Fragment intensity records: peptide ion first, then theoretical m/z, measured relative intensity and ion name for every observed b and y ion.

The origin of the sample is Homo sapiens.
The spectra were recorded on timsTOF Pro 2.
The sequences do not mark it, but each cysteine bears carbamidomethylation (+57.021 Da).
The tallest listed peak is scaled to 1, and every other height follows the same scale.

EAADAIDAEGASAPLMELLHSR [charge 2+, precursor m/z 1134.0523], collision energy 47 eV
458.188; 0.86 <b(5)>
571.272; 0.59 <b(6)>
757.336; 1.00 <b(8)>
1095.598; 0.62 <y(9)>
1101.469; 0.84 <b(12)>
1324.704; 0.37 <y(12)>
1510.768; 0.67 <y(14)>

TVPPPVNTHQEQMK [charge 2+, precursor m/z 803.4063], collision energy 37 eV
298.176; 1.00 <b(3)>
535.254; 0.97 <y(4)>
705.393; 0.65 <b(7)>
800.372; 0.68 <y(6)>
1015.463; 0.89 <y(8)>
1211.584; 0.92 <y(10)>
1405.689; 0.91 <y(12)>

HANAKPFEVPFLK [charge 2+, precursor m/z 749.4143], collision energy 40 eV
394.183; 0.78 <b(4)>
504.318; 0.93 <y(4)>
522.278; 0.71 <b(5)>
603.386; 0.97 <y(5)>
766.399; 0.85 <b(7)>
879.497; 0.34 <y(7)>
895.442; 0.93 <b(8)>
976.550; 0.55 <y(8)>
994.510; 0.68 <b(9)>
1091.563; 0.52 <b(10)>
1104.645; 0.59 <y(9)>
1175.682; 1.00 <y(10)>
1238.632; 0.40 <b(11)>
1289.725; 0.59 <y(11)>
1360.762; 0.97 <y(12)>

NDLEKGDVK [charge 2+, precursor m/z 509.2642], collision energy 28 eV
246.181; 1.00 <y(2)>
343.161; 0.93 <b(3)>
418.230; 0.70 <y(4)>
472.204; 0.31 <b(4)>
546.325; 0.80 <y(5)>
657.320; 0.55 <b(6)>
675.367; 0.74 <y(6)>
772.347; 0.89 <b(7)>
788.451; 0.60 <y(7)>
871.416; 0.55 <b(8)>

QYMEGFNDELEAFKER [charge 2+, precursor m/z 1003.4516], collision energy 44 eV
292.129; 0.84 <b(2)>
609.234; 1.00 <b(5)>
650.362; 0.56 <y(5)>
756.302; 0.81 <b(6)>
870.345; 0.27 <b(7)>
1021.531; 0.55 <y(8)>
1114.415; 0.94 <b(9)>
1136.558; 0.74 <y(9)>
1250.601; 0.49 <y(10)>

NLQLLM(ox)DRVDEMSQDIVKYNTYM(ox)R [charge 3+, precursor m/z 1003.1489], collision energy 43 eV
723.856; 0.98 <y(11)^2>
781.371; 0.36 <b(13)^2>
1004.461; 1.00 <y(16)^2>
1090.535; 0.69 <y(8)>
1270.085; 0.49 <y(20)^2>
1343.646; 0.56 <b(22)^2>

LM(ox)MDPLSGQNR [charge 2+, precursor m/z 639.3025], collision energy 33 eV
261.127; 0.58 <b(2)>
392.167; 0.35 <b(3)>
474.242; 0.50 <y(4)>
507.194; 0.70 <b(4)>
561.274; 0.94 <y(5)>
604.247; 0.25 <b(5)>
674.358; 0.78 <y(6)>
717.331; 0.24 <b(6)>
771.411; 1.00 <y(7)>
861.384; 0.46 <b(8)>
886.438; 0.27 <y(8)>
989.443; 0.46 <b(9)>
1017.478; 0.47 <y(9)>
1164.514; 0.24 <y(10)>

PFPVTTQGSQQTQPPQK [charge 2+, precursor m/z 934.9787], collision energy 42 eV
342.181; 1.00 <b(3)>
469.277; 0.65 <y(4)>
597.336; 0.62 <y(5)>
771.404; 0.61 <b(7)>
954.500; 1.00 <y(8)>
1098.554; 0.82 <y(10)>
1327.660; 0.65 <y(12)>
1428.708; 0.73 <y(13)>

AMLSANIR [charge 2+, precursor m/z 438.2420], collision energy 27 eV
316.169; 0.33 <b(3)>
402.246; 0.30 <y(3)>
473.283; 0.59 <y(4)>
560.315; 0.75 <y(5)>
673.399; 1.00 <y(6)>
804.440; 0.22 <y(7)>